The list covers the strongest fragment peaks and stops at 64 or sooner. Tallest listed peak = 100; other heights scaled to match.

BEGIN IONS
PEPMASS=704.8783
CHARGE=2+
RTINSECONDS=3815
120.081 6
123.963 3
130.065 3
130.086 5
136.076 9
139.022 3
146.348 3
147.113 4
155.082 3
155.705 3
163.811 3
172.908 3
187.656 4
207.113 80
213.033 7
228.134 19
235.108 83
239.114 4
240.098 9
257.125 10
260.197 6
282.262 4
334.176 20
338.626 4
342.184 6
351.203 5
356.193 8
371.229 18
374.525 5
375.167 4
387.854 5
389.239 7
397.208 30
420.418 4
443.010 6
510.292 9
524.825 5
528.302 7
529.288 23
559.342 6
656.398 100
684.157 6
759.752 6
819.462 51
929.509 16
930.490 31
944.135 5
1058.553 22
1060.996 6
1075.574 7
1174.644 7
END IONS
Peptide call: SFVQQYPGIELK
Probability: 99%
Lower-ranked matches: none
Calculated mass: 1407.7398 Da
Precursor mass error: +1.6 ppm
Matched intensity: 83%
Cleavages seen: 8 of 11
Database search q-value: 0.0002
Source protein: LysR family transcriptional regulator (THSYN_07920, A0A2K8U5M9)
Location: 124-135
Taxon: Candidatus Thiodictyon
Fragment annotation: {"120.081": "imm(F)", "130.086": "y1-17", "136.076": "imm(Y)", "147.113": "y1", "155.082": "internal PG", "207.113": "a2", "228.134": "internal VQ", "235.108": "b2", "257.125": "internal QQ", "260.197": "y2", "334.176": "b3", "356.193": "internal VQQ", "371.229": "y3-18", "389.239": "y3", "397.208": "internal PGIE", "510.292": "internal PGIEL", "529.288": "y9-18^2", "559.342": "y5", "656.398": "y6", "819.462": "y7", "929.509": "y8-18", "930.490": "y8-17", "1058.553": "y9-17", "1075.574": "y9", "1174.644": "y10"}

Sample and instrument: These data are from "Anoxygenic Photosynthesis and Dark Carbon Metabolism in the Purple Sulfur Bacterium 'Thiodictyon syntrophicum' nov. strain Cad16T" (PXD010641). The biological material was derived from Candidatus Thiodictyon syntrophicum str. Cad16. Recorded for this sample: strain: Cad16T; genome: GCA_002813775.1; material: cells from in situ dialysis bag culture; medium: autotrophic Pfennig's medium II; setting: Lake Cadagno chemocline, in situ. The protease here was trypsin. The peptide ions were fragmented by HCD; the mass spectrometer was Q Exactive.